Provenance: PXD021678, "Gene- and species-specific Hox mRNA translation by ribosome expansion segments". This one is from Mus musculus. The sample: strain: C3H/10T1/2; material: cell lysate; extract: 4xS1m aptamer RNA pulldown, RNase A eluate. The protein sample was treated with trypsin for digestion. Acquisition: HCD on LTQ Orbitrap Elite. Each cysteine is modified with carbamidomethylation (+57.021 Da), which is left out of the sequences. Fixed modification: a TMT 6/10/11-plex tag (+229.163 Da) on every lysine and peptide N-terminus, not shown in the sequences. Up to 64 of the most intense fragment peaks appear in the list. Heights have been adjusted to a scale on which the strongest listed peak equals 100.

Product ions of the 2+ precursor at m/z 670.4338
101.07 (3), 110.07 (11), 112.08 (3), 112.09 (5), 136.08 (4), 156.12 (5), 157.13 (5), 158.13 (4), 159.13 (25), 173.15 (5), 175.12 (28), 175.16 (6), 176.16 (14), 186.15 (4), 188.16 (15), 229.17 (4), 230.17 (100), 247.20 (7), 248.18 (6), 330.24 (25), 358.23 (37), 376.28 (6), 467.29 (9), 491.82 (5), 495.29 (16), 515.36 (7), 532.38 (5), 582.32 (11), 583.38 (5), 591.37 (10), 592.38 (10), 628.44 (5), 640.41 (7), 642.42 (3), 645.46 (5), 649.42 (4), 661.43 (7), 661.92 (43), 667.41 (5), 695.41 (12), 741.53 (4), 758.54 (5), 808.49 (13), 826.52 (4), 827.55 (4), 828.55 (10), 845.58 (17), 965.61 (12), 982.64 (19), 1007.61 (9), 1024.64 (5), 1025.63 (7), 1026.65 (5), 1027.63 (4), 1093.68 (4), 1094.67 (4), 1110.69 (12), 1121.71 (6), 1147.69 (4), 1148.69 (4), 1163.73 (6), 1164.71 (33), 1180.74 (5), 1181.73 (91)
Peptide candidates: {"QHSLLKR": "99%"}
Calculated monoisotopic mass: 1338.8501 Da
Error: +2.2 ppm
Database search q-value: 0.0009
Source protein: Small ribosomal subunit protein uS19 (Rps15, P62843)
Position in protein: 53-59
Species: Mus musculus
Measured neutral mass: 1338.853 Da
Residues whose order the peaks leave open: none
Peak identities:
Imm-Q 101.07
Imm-H 110.07
Imm-R-17 112.09
y1 175.12
cleaved tag 230.17
a1 330.24
b1 358.23
a2 467.29
y6^2 491.82
b2 495.29
y2-17 515.36
y2 532.38
b3 582.32
b6^2 583.38
y3-17 628.44
y3 645.46
precursor-18^2 661.43
precursor-17^2 661.92
a4 667.41
b4 695.41
y4-17 741.53
y4 758.54
b5 808.49
y5-17 828.55
y5 845.58
y6-17 965.61
y6 982.64